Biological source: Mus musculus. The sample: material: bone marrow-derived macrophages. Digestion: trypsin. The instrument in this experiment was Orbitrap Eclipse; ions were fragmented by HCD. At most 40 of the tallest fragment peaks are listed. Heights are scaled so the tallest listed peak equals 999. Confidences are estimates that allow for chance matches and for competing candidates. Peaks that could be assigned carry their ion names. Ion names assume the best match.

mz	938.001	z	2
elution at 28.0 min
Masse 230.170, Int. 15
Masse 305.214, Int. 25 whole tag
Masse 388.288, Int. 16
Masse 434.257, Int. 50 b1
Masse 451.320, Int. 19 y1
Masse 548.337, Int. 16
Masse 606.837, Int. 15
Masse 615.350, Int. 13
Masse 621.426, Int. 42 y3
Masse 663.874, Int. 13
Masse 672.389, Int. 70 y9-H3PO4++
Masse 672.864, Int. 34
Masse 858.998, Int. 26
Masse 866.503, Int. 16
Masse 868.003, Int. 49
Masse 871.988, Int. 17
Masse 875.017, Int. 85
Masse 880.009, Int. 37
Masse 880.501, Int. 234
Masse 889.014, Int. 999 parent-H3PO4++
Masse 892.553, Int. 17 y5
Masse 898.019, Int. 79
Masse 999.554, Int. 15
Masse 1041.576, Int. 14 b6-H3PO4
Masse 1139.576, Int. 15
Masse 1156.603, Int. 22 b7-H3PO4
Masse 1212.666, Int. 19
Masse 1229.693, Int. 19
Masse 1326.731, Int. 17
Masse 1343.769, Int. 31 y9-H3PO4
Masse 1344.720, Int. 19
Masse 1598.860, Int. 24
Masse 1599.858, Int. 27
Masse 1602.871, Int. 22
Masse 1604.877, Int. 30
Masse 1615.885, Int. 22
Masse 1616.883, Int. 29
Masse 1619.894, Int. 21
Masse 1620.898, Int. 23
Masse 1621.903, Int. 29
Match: (tmtpro)-EPS(ph)RERDVAK(tmtpro) (confidence 0.99)
PTMs: a TMTpro tag on the N-terminus, phosphorylation on S3 and a TMTpro tag on K10
Source protein: THO complex subunit 2 (Thoc2, B1AZI6)
Species: Mus musculus
Neutral mass: 1873.987 Da
Order not shown by the fragments: P2-E5, R6-D7, V8-A9